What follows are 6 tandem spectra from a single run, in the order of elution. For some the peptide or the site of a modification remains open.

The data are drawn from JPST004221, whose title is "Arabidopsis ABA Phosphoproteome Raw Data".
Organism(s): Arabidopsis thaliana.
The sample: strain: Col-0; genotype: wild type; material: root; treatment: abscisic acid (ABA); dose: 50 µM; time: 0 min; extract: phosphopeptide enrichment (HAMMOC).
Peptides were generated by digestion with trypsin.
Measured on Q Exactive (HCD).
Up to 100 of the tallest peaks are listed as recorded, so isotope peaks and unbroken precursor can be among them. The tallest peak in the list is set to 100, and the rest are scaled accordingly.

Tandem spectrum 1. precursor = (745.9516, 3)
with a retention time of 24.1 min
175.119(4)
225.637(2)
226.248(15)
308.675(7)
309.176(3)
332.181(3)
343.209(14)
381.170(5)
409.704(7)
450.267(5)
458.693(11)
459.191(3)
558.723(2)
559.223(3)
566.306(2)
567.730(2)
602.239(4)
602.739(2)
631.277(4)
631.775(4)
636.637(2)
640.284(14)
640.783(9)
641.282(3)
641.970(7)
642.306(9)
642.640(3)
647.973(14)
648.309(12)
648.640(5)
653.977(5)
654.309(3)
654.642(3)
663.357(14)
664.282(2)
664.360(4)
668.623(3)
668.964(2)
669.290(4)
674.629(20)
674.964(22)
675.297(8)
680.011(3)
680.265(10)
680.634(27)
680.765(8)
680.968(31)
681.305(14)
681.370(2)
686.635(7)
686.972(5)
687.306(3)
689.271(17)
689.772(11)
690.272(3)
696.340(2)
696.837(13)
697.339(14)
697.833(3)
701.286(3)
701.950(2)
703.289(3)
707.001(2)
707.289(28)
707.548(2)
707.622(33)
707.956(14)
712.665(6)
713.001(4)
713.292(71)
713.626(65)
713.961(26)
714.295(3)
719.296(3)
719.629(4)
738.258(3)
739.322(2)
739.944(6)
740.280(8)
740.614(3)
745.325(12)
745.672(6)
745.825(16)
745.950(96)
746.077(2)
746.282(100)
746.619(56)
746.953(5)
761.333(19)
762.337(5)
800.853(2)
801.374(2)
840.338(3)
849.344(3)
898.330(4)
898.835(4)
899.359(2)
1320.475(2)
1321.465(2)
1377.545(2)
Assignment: HRRPS[Phospho]SDSMSSS[Phospho]PPGS[Phospho]PAR (prob. 85%) / HRRPSS[Phospho]DSMSSS[Phospho]PPGS[Phospho]PAR (prob. 10%)
Theoretical neutral mass: 2234.8331 Da
Observed mass: 2234.833 Da
Fragment annotation, assuming the first: y1 = 175.12, b3 2+ = 225.64, b5-H3PO4 2+ = 308.68, b5-H3PO4 2+ isotope = 309.18, y7-H3PO4 2+ = 332.18, y3 = 343.21, y7 2+ = 381.17, b7-H3PO4 2+ = 409.70, b3 = 450.27, b7 2+ = 458.69, b7 2+ isotope = 459.19, b9-H2O 2+ = 558.72, b9-H2O 2+ isotope = 559.22, y6-H3PO4 = 566.31, b9 2+ = 567.73, b10-H2O 2+ = 602.24, b10-H2O 2+ isotope = 602.74, y7-H3PO4 = 663.36, y6 = 664.28, y7-H3PO4 isotope = 664.36, b12-H3PO4 2+ = 689.27, b12-H3PO4 2+ isotope = 689.77, b12-H3PO4 2+ 2nd isotope = 690.27, prec-H3PO4 3+ = 713.29, prec-H3PO4 3+ isotope = 713.63, prec-H3PO4 3+ 2nd isotope = 713.96, prec-H3PO4 3+ 3rd isotope = 714.30, b12 2+ = 738.26, prec-H2O 3+ = 739.94, prec-H2O 3+ isotope = 740.28, prec-H2O 3+ 2nd isotope = 740.61, prec 3+ = 745.95, prec 3+ isotope = 746.28, prec 3+ 2nd isotope = 746.62, prec 3+ 3rd isotope = 746.95, y7 = 761.33, y7 isotope = 762.34, b16-H3PO4 2+ = 898.33, b16-H3PO4 2+ isotope = 898.84, b7-NH3 = 899.36, y12 = 1320.48, b12-H3PO4 = 1377.55

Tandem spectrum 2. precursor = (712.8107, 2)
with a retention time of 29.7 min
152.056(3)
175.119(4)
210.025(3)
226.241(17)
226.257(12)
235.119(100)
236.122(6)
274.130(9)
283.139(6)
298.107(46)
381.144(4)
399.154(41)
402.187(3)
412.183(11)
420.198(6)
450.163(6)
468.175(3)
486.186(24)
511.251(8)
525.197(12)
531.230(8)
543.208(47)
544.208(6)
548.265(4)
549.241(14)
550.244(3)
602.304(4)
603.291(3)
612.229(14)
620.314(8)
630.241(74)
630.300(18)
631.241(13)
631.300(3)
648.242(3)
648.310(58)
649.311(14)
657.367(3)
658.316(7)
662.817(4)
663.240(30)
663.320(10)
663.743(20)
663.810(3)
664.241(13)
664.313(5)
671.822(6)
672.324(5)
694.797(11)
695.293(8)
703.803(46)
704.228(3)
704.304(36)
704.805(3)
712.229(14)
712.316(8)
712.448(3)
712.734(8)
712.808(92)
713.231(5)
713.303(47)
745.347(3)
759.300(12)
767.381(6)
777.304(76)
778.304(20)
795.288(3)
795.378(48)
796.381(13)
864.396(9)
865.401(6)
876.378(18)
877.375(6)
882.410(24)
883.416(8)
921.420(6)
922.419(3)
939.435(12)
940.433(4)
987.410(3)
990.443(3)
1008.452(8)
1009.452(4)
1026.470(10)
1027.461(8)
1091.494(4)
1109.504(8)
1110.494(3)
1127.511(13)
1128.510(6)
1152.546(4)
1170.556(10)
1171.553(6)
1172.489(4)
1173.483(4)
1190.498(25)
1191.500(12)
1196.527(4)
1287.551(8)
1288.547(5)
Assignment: HPGQEVFSGSTC[Trioxidation]K (prob. 90%)
Theoretical neutral mass: 1423.6038 Da
Observed mass: 1423.607 Da
Fragment annotation: b2 = 235.12, b2 isotope = 236.12, b3-H2O = 274.13, int PGQ = 283.14, y2 = 298.11, y3-H2O = 381.14, y3 = 399.15, b4-H2O = 402.19, int PGQE = 412.18, b4 = 420.20, y4-H2O = 468.18, y4 = 486.19, int PGQEV = 511.25, y5-H2O = 525.20, b5-H2O = 531.23, y5 = 543.21, y5 isotope = 544.21, b5 = 549.24, b5 isotope = 550.24, y6-H2O = 612.23, a6 = 620.31, y6 = 630.24, b6-H2O = 630.30, y6 isotope = 631.24, b6-H2O isotope = 631.30, b6 = 648.31, b6 isotope = 649.31, int PGQEVF = 658.32, prec-H2O 2+ = 703.80, prec-H2O 2+ isotope = 704.30, prec-H2O 2+ 2nd isotope = 704.81, prec 2+ = 712.81, prec 2+ isotope = 713.30, y7-H2O = 759.30, a7 = 767.38, y7 = 777.30, y7 isotope = 778.30, b7 = 795.38, b7 isotope = 796.38, b8-H2O = 864.40, b8-H2O isotope = 865.40, y8 = 876.38, y8 isotope = 877.38, b8 = 882.41, b8 isotope = 883.42, b9-H2O = 921.42, b9-H2O isotope = 922.42, b9 = 939.44, b9 isotope = 940.43, y9-H2O = 987.41, b10-H2O = 1008.45, b10-H2O isotope = 1009.45, b10 = 1026.47, b11-H2O = 1109.50, b11 = 1127.51, b11 isotope = 1128.51, y11-H2O = 1172.49, y11-H2O isotope = 1173.48, y11 = 1190.50, y11 isotope = 1191.50, y12 = 1287.55, y12 isotope = 1288.55

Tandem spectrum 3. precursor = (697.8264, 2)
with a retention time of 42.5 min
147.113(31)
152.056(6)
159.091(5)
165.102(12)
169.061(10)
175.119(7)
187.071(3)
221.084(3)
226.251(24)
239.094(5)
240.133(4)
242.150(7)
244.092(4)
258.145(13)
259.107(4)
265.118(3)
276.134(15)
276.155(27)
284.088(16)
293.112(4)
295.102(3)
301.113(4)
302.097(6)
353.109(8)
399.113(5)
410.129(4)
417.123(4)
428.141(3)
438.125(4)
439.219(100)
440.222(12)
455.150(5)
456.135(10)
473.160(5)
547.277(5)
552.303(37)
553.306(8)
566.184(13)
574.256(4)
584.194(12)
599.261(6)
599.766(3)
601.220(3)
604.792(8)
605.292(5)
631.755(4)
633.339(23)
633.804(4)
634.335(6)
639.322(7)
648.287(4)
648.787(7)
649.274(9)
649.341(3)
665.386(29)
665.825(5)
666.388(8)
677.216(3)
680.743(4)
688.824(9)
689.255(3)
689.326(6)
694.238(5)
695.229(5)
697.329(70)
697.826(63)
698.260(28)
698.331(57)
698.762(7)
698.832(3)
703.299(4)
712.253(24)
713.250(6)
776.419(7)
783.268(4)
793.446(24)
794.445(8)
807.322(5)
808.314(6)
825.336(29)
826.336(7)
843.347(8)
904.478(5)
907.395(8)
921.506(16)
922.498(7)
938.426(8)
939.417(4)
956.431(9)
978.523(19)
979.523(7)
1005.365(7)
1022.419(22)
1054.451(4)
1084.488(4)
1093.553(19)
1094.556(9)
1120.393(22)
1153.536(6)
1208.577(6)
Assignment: EGDN[Deamidated]GQQLIYEK (prob. 99%)
Theoretical neutral mass: 1393.6361 Da
Observed mass: 1393.638 Da
Fragment annotation: y1 = 147.11, b2-H2O = 169.06, b2 = 187.07, int QL = 242.15, y2-H2O = 258.15, int YE-CO = 265.12, y2 = 276.16, b3-H2O = 284.09, int YE = 293.11, int N[Deamidated]GQ = 301.11, b3 = 302.10, b4-H2O = 399.11, b4 = 417.12, y3 = 439.22, y3 isotope = 440.22, b5-H2O = 456.14, y9 2+ = 547.28, y4 = 552.30, y4 isotope = 553.31, b6-H2O = 584.19, y10 2+ = 604.79, y10 2+ isotope = 605.29, y5 = 665.39, y5 isotope = 666.39, prec-H2O 2+ = 688.82, prec-H2O 2+ isotope = 689.33, prec 2+ = 697.83, prec 2+ isotope = 698.33, prec 2+ 2nd isotope = 698.83, b7-H2O = 712.25, b7-H2O isotope = 713.25, y6-NH3 = 776.42, y6 = 793.45, y6 isotope = 794.45, b8-H2O = 825.34, b8-H2O isotope = 826.34, b8 = 843.35, y7-NH3 = 904.48, y7 = 921.51, b9-H2O = 938.43, b9 = 956.43, y8 = 978.52, y8 isotope = 979.52, y9 = 1093.55, y9 isotope = 1094.56, y10 = 1208.58

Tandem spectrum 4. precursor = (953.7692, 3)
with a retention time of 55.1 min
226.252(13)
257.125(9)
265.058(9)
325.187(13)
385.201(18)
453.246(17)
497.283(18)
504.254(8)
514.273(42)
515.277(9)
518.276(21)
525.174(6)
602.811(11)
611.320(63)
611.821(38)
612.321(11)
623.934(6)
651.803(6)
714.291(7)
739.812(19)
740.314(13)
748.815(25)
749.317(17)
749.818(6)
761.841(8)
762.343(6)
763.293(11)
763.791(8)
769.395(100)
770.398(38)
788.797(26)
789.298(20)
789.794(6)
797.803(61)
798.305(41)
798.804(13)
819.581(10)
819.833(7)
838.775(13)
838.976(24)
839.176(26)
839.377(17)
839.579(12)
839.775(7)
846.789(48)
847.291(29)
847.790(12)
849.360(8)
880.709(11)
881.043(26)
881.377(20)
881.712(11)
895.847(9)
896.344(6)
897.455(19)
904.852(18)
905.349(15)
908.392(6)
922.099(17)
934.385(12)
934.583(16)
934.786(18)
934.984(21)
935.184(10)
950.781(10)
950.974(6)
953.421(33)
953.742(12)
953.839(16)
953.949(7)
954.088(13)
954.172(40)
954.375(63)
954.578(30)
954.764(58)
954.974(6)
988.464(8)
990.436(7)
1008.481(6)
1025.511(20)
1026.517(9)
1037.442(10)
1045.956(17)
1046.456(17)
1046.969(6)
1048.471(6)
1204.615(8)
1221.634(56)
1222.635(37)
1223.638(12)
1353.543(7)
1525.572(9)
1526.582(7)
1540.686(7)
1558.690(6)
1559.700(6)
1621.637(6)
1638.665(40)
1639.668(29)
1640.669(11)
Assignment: GRVTT[Phospho]PSEEDSNN[Deamidated]GLPVQQPGTPNQR (prob. 70%) / GRVTT[Phospho]PSEEDSN[Deamidated]NGLPVQQPGTPNQR (prob. 20%)
Observed mass: 2858.286 Da
Fragment annotation, assuming the first: int QQ = 257.13, int PVQ = 325.19, y7 2+ = 385.20, int PVQQ = 453.25, b5-H3PO4 = 497.28, y9-H2O 2+ = 504.25, y4 = 514.27, y4 isotope = 515.28, y11-NH3 2+ = 602.81, y11 2+ = 611.32, y11 2+ isotope = 611.82, y11 2+ 2nd isotope = 612.32, b14 2+ = 763.29, b14 2+ isotope = 763.79, y7 = 769.40, y7 isotope = 770.40, b15 2+ = 819.83, y8 = 897.46, b8 = 908.39, y9-NH3 = 1008.48, y9 = 1025.51, y9 isotope = 1026.52, b19 2+ = 1045.96, b19 2+ isotope = 1046.46, y11-NH3 = 1204.62, y11 = 1221.63, y11 isotope = 1222.64, y11 2nd isotope = 1223.64, b12 = 1353.54, b14 = 1525.57, b14 isotope = 1526.58, b15-H3PO4 = 1540.69, b15-NH3 = 1621.64, b15 = 1638.67, b15 isotope = 1639.67, b15 2nd isotope = 1640.67

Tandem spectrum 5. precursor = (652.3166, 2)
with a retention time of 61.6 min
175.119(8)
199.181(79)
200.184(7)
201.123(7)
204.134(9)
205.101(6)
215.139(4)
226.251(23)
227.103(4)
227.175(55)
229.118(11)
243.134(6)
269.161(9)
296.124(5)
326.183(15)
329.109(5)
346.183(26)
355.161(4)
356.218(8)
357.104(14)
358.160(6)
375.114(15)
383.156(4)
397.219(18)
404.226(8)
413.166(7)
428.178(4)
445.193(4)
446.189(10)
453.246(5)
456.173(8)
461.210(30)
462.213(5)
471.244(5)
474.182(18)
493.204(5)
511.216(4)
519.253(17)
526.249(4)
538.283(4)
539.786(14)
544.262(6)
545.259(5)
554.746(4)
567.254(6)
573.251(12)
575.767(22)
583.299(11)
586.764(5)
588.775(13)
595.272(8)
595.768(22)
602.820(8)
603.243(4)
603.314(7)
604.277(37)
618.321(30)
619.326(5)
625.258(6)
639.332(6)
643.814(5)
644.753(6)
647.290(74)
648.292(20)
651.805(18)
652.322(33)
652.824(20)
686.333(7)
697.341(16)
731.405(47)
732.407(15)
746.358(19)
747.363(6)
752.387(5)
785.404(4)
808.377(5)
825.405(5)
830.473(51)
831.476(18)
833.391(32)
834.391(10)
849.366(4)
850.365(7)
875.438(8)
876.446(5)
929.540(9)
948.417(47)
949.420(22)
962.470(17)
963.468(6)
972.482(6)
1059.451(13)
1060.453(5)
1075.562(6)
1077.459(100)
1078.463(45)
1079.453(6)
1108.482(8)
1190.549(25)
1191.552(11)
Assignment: ILEDSVWN[Deamidated]GNR (prob. 99%)
Theoretical neutral mass: 1302.6204 Da
Observed mass: 1302.619 Da
Fragment annotation: y1 = 175.12, a2 = 199.18, a2 isotope = 200.18, int LE-CO = 215.14, b2 = 227.18, int LE = 243.13, y3 = 346.18, b3 = 356.22, int LED = 358.16, int LEDS = 445.19, y4 = 461.21, y4 isotope = 462.21, b4 = 471.24, y10-H2O 2+ = 586.76, b6-H2O = 639.33, y5 = 647.29, y5 isotope = 648.29, prec 2+ = 652.32, prec 2+ isotope = 652.82, y6 = 746.36, y6 isotope = 747.36, y7 = 833.39, y7 isotope = 834.39, y8 = 948.42, y8 isotope = 949.42, y9-H2O = 1059.45, y9-H2O isotope = 1060.45, y9 = 1077.46, y9 isotope = 1078.46, y10 = 1190.55, y10 isotope = 1191.55

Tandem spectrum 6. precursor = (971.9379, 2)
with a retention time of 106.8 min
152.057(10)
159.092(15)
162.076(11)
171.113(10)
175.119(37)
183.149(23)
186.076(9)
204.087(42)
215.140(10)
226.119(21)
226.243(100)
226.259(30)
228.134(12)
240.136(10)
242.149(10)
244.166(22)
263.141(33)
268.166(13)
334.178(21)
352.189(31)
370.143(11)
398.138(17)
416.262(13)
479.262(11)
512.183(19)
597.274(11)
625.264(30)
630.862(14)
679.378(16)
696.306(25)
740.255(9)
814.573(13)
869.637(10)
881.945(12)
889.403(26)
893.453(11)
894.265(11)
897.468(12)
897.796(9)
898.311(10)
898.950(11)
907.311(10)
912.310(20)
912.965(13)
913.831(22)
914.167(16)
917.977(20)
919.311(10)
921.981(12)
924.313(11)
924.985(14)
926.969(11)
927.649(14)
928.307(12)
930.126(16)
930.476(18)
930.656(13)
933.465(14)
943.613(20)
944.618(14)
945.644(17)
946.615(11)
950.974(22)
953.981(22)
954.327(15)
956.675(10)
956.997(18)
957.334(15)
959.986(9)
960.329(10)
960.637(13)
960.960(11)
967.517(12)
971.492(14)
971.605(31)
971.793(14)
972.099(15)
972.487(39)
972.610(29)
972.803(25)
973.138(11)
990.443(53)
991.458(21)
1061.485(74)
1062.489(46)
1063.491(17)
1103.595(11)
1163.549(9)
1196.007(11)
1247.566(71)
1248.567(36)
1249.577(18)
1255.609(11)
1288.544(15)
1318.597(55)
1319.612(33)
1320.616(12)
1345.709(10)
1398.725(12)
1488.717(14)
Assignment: C[Trioxidation]FVGGLAWATNDEDLQR (prob. 85%)
Theoretical neutral mass: 1941.8527 Da
Observed mass: 1941.861 Da
Fragment annotation: W immonium = 159.09, y1 = 175.12, int GGL = 228.13, int GLA = 242.15, a3 = 370.14, b3 = 398.14, y3 = 416.26, b5 = 512.18, a6 = 597.27, b6 = 625.26, b7 = 696.31, y7 = 889.40, y8 = 990.44, y9 = 1061.49, y9 isotope = 1062.49, y9 2nd isotope = 1063.49, y10 = 1247.57, y10 isotope = 1248.57, y10 2nd isotope = 1249.58, y11 = 1318.60, y13 = 1488.72